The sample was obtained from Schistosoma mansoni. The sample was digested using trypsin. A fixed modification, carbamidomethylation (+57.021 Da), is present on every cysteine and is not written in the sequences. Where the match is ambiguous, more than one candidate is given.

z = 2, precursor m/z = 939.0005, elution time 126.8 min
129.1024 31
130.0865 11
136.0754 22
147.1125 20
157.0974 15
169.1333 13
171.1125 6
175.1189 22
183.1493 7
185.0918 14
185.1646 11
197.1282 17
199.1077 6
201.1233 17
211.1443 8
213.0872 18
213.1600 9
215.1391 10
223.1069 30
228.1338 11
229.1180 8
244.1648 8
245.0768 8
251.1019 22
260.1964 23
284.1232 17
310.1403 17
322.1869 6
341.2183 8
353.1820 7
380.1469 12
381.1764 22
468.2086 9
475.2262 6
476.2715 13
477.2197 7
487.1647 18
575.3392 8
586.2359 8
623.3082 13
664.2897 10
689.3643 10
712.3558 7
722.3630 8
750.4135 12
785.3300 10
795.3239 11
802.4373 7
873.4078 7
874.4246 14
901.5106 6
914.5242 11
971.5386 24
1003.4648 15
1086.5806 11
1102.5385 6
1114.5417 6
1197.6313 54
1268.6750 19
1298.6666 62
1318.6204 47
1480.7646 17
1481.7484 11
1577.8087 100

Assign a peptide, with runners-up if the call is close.
* VLSPPDAPEGPLEVTDIK, probability 99%

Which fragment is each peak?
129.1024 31 y(1)-H2O
130.0865 11 y(1)-NH3
136.0754 22 none
147.1125 20 y(1)
157.0974 15 none
169.1333 13 none
171.1125 6 none
175.1189 22 none
183.1493 7 none
185.0918 14 none
185.1646 11 a(2)
197.1282 17 none
199.1077 6 none
201.1233 17 none
211.1443 8 none
213.0872 18 none
213.1600 9 b(2)
215.1391 10 none
223.1069 30 none
228.1338 11 none
229.1180 8 none
244.1648 8 none
245.0768 8 none
251.1019 22 none
260.1964 23 y(2)
284.1232 17 int PDA
310.1403 17 int PPD
322.1869 6 none
341.2183 8 none
353.1820 7 none
380.1469 12 none
381.1764 22 int PPDA
468.2086 9 none
475.2262 6 none
476.2715 13 y(4)
477.2197 7 none
487.1647 18 none
575.3392 8 y(5)
586.2359 8 none
623.3082 13 none
664.2897 10 none
689.3643 10 none
712.3558 7 none
722.3630 8 none
750.4135 12 none
785.3300 10 none
795.3239 11 none
802.4373 7 none
873.4078 7 none
874.4246 14 none
901.5106 6 none
914.5242 11 y(8)
971.5386 24 y(9)
1003.4648 15 none
1086.5806 11 none
1102.5385 6 none
1114.5417 6 none
1197.6313 54 y(11)
1268.6750 19 y(12)
1298.6666 62 none
1318.6204 47 none
1480.7646 17 y(14)
1481.7484 11 none
1577.8087 100 y(15)

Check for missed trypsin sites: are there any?
Count: 0.